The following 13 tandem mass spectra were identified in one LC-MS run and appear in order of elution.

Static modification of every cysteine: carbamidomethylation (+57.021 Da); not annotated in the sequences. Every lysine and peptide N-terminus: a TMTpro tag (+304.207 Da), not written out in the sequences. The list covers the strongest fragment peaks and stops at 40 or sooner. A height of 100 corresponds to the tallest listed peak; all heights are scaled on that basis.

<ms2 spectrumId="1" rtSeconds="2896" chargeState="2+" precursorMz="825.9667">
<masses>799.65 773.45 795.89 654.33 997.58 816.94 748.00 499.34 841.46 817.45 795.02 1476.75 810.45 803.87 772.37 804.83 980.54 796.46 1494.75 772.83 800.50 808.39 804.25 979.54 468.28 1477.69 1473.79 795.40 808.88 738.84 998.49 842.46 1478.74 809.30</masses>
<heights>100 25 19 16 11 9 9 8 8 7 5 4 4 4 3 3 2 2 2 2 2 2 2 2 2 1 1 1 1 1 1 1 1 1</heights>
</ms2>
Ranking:
1) YADRPGVVGTVGR	probable
Identified fragments: {"654.33": "b3", "997.58": "y10", "816.94": "precursor-H2O^2+", "499.34": "y10^2+", "841.46": "y9", "1476.75": "b12", "810.45": "b4", "980.54": "y10-NH3", "979.54": "y10-H2O", "468.28": "b1", "1477.69": "b12 M+1", "998.49": "y10 M+1", "842.46": "y9 M+1"}

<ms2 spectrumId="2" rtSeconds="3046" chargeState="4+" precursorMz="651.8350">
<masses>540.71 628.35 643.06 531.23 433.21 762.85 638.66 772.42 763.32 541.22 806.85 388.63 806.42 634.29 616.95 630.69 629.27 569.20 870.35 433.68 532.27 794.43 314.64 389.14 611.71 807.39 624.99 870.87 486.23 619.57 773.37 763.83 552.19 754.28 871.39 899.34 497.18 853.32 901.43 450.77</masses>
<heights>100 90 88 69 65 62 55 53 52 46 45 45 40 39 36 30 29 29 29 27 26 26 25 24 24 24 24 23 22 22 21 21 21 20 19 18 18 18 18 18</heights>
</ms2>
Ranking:
1) STATEAQSPLQSQAQGSPADVAR	probable
Identified fragments: {"628.35": "y6", "531.23": "y5", "762.85": "y15^2+", "772.42": "y8", "806.85": "y16^2+", "629.27": "y6 M+1", "870.35": "y17^2+", "532.27": "y5 M+1", "794.43": "b5", "314.64": "y6^2+", "486.23": "y10^2+", "773.37": "y8 M+1", "853.32": "b14^2+", "450.77": "y9^2+"}

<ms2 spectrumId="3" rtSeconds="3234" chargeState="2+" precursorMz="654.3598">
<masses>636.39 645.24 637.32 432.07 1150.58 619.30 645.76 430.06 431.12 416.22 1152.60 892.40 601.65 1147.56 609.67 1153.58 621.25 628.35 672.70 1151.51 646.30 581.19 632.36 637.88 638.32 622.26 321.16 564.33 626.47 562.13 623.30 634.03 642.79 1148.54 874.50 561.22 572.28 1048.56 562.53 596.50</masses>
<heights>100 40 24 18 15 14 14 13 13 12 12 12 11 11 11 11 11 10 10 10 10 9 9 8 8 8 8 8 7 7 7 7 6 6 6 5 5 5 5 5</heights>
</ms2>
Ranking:
1) EVETELAGR	probable
Identified fragments: {"645.24": "precursor-H2O^2+", "416.22": "y4", "892.40": "b5", "628.35": "y6-H2O", "1048.56": "a7"}

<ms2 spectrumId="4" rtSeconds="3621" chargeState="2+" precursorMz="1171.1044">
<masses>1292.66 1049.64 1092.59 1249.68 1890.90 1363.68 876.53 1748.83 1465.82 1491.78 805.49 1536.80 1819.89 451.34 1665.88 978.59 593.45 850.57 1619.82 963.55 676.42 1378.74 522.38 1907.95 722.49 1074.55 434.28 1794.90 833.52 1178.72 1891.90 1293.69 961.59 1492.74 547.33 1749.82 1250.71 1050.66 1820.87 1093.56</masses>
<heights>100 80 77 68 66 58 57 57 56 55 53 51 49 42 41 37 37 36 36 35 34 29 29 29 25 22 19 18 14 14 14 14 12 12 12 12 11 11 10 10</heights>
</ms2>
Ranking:
1) ELEEASEAEAQQEAAK	confident
Identified fragments: {"1292.66": "b9", "1049.64": "y7", "1092.59": "b7", "1249.68": "y9", "1890.90": "b15", "1363.68": "b10", "876.53": "b5", "1748.83": "b13", "1465.82": "y11", "1491.78": "b11", "805.49": "b4", "1536.80": "y12", "1819.89": "b14", "451.34": "y1", "1665.88": "y13", "978.59": "y6", "593.45": "y3", "850.57": "y5", "1619.82": "b12", "963.55": "b6", "676.42": "b3", "1378.74": "y10", "522.38": "y2", "1907.95": "y15", "722.49": "y4", "1074.55": "b7-H2O", "434.28": "b1", "1794.90": "y14", "833.52": "y5-NH3 or y13^2+", "1178.72": "y8", "1891.90": "b15 M+1", "1293.69": "b9 M+1", "961.59": "y6-NH3", "1492.74": "b11 M+1", "547.33": "b2", "1749.82": "b13 M+1", "1250.71": "y9 M+1", "1050.66": "y7 M+1", "1820.87": "b14 M+1", "1093.56": "b7 M+1"}

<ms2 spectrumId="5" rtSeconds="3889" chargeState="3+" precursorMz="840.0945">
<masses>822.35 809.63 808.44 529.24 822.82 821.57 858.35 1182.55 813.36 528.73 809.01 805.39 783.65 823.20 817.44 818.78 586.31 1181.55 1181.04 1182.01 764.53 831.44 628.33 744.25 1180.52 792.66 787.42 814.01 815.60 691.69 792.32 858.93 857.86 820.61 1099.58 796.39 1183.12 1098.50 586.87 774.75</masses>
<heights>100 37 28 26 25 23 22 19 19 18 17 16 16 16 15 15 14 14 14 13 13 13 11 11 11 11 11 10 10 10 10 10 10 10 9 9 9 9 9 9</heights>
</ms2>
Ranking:
1) DGTVLLEEADDGTGGRPEVQR	probable
Identified fragments: {"808.44": "y15^2+", "529.24": "y10^2+", "586.31": "y11^2+", "628.33": "y5", "744.25": "y14^2+"}

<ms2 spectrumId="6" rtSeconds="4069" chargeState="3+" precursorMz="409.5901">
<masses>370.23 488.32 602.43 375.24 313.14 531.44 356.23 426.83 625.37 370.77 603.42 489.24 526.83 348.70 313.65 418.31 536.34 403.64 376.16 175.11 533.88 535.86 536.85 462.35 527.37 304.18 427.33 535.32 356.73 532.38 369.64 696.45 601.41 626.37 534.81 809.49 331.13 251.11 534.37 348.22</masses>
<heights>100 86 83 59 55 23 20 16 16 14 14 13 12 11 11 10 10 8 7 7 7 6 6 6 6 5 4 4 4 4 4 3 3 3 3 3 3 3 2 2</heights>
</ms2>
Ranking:
1) LLAHLAER	confident
Identified fragments: {"370.23": "b4^2+", "488.32": "y4", "602.43": "b3", "375.24": "y3", "313.14": "y5^2+", "531.44": "b2", "426.83": "b5^2+", "625.37": "y5", "603.42": "b3 M+1", "489.24": "y4 M+1", "526.83": "b7^2+", "348.70": "y6^2+", "418.31": "b1", "403.64": "precursor-H2O^3+", "376.16": "y3 M+1", "175.11": "y1", "462.35": "b6^2+", "304.18": "y2", "532.38": "b2 M+1", "696.45": "y6", "626.37": "y5 M+1", "809.49": "y7"}

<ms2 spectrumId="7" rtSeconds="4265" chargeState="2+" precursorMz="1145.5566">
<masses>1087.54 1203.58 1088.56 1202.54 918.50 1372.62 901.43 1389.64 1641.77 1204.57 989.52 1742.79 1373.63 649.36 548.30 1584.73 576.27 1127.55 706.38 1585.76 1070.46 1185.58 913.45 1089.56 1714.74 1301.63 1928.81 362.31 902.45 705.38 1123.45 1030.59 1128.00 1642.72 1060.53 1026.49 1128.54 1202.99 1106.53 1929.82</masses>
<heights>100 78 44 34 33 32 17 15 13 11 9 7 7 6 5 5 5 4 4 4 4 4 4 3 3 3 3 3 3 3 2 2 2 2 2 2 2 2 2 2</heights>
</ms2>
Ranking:
1) GWTGPDAVDGEPVENTWR	confident
Identified fragments: {"1087.54": "y9", "1203.58": "b9", "1202.54": "y10", "918.50": "b6", "1372.62": "y12", "901.43": "y7", "1389.64": "b11", "1641.77": "y15", "1204.57": "b9 M+1", "989.52": "b7", "1742.79": "y16", "1373.63": "y12 M+1", "649.36": "b3", "548.30": "b2", "1584.73": "y14", "576.27": "y4", "706.38": "b4", "1585.76": "b13", "1714.74": "b14", "1301.63": "y11", "1928.81": "y17", "362.31": "b1", "902.45": "y7 M+1", "705.38": "y5", "1030.59": "y8", "1642.72": "y15 M+1", "1060.53": "a8"}

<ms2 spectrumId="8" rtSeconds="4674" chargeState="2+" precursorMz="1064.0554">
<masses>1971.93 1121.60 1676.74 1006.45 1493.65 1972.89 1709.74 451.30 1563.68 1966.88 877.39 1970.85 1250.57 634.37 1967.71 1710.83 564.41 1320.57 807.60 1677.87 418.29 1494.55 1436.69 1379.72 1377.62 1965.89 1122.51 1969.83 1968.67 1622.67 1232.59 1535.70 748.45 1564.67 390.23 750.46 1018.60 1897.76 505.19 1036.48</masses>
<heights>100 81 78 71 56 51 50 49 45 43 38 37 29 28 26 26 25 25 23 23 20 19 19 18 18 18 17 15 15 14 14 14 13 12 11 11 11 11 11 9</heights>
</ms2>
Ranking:
1) LSEGGEEGPCGWLK	confident
Identified fragments: {"1121.60": "y7", "1676.74": "b13", "1006.45": "b7", "1493.65": "y11", "1709.74": "y13", "451.30": "y1", "1563.68": "b12", "877.39": "b6", "1250.57": "y8", "634.37": "b3", "1710.83": "y13 M+1", "564.41": "y2", "1320.57": "b10", "807.60": "y4", "1677.87": "b13 M+1", "418.29": "b1", "1494.55": "y11 M+1", "1436.69": "y10", "1379.72": "y9", "1377.62": "b11", "1122.51": "y7 M+1", "1622.67": "y12", "1232.59": "y8-H2O", "1535.70": "a12", "748.45": "b5", "1564.67": "b12 M+1", "390.23": "a1", "750.46": "y3", "505.19": "b2"}

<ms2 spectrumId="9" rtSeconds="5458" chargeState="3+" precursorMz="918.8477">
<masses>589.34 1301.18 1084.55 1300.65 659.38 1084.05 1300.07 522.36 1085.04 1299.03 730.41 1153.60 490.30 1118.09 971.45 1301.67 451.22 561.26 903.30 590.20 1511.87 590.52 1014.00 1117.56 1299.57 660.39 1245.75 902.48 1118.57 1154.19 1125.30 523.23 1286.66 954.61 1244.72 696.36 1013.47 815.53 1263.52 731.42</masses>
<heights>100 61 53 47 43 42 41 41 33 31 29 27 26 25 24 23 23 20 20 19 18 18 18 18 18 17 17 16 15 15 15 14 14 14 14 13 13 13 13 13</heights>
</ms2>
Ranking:
1) GAGVPESPLGDLISDAQLAHAK	probable
Identified fragments: {"589.34": "b4", "659.38": "y3", "1084.05": "y18^2+", "522.36": "y2", "730.41": "y4", "490.30": "b3", "971.45": "y6 or a8", "451.22": "y1", "590.20": "b4 M+1", "1117.56": "b20^2+", "660.39": "y3 M+1", "902.48": "b7", "523.23": "y2 M+1", "954.61": "y6-NH3", "1244.72": "y9", "1013.47": "b18^2+", "815.53": "b6", "731.42": "y4 M+1"}

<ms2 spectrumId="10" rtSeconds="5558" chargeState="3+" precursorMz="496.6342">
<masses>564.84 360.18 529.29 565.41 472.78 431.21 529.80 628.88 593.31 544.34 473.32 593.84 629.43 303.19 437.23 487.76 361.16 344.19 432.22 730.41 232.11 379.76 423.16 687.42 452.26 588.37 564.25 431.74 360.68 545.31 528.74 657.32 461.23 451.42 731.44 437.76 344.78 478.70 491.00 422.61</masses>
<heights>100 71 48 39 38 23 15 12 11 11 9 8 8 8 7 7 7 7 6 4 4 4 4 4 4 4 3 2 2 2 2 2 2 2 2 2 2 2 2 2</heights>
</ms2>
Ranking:
1) LVAVADALAGAGR	confident
Identified fragments: {"564.84": "b9^2+", "360.18": "y4", "529.29": "b8^2+", "472.78": "b7^2+", "431.21": "y5", "628.88": "b11^2+", "593.31": "b10^2+", "544.34": "y6", "303.19": "y3", "437.23": "b6^2+", "730.41": "y8", "232.11": "y2", "687.42": "b4", "588.37": "b3", "545.31": "y6 M+1", "731.44": "y8 M+1"}

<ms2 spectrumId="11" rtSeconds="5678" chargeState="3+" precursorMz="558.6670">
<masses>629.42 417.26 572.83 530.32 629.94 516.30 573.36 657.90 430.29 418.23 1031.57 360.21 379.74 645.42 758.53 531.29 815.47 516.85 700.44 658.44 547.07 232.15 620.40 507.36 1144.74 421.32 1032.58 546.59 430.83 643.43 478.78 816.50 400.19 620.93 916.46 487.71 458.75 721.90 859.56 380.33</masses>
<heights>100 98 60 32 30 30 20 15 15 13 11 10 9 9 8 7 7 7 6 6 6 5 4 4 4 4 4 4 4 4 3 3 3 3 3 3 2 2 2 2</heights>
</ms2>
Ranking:
1) LLNLTDGLLGQGR	confident
Identified fragments: {"417.26": "y4", "530.32": "y5", "516.30": "b7^2+", "657.90": "b10^2+", "430.29": "b5^2+", "1031.57": "b7", "360.21": "y3", "379.74": "b4^2+", "645.42": "b3", "758.53": "b4", "815.47": "y8", "700.44": "y7", "232.15": "y2", "507.36": "b7-H2O^2+", "1144.74": "b8", "1032.58": "b7 M+1", "643.43": "y6", "478.78": "b6-H2O^2+", "816.50": "y8 M+1", "400.19": "y4-NH3", "916.46": "y9", "487.71": "b6^2+", "458.75": "y9^2+", "721.90": "b11^2+", "859.56": "b5"}

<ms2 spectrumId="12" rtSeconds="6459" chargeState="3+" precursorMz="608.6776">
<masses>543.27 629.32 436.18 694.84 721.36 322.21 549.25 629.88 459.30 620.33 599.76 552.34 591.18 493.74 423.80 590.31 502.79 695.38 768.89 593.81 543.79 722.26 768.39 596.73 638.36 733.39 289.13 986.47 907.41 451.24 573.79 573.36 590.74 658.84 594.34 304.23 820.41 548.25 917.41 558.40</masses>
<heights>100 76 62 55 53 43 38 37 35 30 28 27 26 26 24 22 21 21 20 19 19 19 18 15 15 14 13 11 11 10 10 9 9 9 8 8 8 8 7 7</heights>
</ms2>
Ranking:
1) LADELASVTALFNR	confident
Identified fragments: {"543.27": "b8-H2O^2+", "629.32": "b10-H2O^2+", "436.18": "y3", "694.84": "b11^2+", "721.36": "y6", "549.25": "y4", "459.30": "b6^2+", "620.33": "y5", "552.34": "b8^2+", "493.74": "b7-H2O^2+", "502.79": "b7^2+", "768.89": "b12^2+", "593.81": "b9-H2O^2+", "722.26": "y6 M+1", "638.36": "b10^2+", "733.39": "b4", "289.13": "y2", "986.47": "b7-H2O", "907.41": "y8", "820.41": "y7", "917.41": "b6"}

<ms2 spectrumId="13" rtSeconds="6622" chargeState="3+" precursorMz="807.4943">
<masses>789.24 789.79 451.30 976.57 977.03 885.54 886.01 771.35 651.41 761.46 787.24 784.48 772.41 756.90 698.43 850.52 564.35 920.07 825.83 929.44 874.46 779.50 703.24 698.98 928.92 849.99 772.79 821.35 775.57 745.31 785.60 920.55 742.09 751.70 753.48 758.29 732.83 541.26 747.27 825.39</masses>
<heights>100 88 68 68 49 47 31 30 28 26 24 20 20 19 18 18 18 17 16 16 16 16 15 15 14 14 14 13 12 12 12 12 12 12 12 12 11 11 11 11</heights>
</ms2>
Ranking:
1) LVFPIPELSIVEGASLK	probable
Identified fragments: {"451.30": "y1", "976.57": "b16-H2O^2+", "885.54": "b14^2+", "651.41": "y3", "761.46": "b4", "756.90": "b11^2+", "698.43": "b10-H2O^2+", "564.35": "y2", "874.46": "b5", "779.50": "y5", "928.92": "b15^2+", "849.99": "b13^2+"}

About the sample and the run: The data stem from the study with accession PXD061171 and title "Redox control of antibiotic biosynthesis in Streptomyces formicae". Taxonomy: Streptomyces formicae. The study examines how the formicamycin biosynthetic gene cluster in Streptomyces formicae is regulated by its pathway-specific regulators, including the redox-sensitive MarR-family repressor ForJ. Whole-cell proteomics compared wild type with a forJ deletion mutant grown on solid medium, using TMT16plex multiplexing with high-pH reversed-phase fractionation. Experimental condition: material: whole-cell biomass; medium: SFM agar; time: 5 days growth. Proteolysis: trypsin. Spectra were recorded on Orbitrap Eclipse using CID fragmentation. The fragment scans are low resolution (about ±0.5 m/z).